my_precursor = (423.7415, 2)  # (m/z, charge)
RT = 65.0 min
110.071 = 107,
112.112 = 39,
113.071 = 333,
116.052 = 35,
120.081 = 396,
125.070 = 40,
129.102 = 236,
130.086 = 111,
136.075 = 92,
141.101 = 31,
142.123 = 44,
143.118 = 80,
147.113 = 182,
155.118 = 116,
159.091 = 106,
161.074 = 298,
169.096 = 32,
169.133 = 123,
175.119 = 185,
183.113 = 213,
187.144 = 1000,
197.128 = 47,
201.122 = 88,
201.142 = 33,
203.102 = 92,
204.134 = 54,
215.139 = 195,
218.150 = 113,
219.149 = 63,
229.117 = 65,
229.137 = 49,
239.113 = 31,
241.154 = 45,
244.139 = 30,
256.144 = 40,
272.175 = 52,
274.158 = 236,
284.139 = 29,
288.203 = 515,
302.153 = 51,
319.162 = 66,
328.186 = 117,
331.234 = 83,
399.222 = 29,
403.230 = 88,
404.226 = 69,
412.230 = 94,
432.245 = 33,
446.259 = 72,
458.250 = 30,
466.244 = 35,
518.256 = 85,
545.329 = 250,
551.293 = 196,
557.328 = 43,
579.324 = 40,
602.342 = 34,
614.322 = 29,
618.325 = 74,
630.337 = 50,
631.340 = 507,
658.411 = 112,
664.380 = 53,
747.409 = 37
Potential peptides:
- [Carbamidomethyl]-MLVDLAK (80%)
- M[Carbamidomethyl]LVDLAK (10%)
Protein's organism: Homo sapiens
Measured neutral mass: 845.468 Da
Fragment annotation for the first candidate: 129.102: y1-H2O, 130.086: y1-NH3, 147.113: y1, 161.074: a1, 201.122: y2-NH3, 218.150: y2, 274.158: a2, 284.139: b2-H2O, 302.153: b2, 328.186: int. LVD, 331.234: y3, 399.222: int. VDLA, 446.259: y4, 545.329: y5, 658.411: y6

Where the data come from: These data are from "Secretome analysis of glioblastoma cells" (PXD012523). Sample organism: Homo sapiens. The study asks which proteins glioblastoma cells secrete under hypoxia in a PERK-dependent way. Conditioned serum-free media from LN308 cells were collected after 72 h under hypoxia or normoxia, with or without the PERK inhibitor GSK2606414, and analysed by label-free shotgun proteomics. Recorded for this sample: strain: LN308 glioblastoma cell line; material: conditioned medium (secretome); medium: serum-free DMEM; extract: ethanol-precipitated proteins, tryptic digest. Enzymatic digestion was performed using trypsin. The mass spectrometer used was Q Exactive, with HCD as the fragmentation method.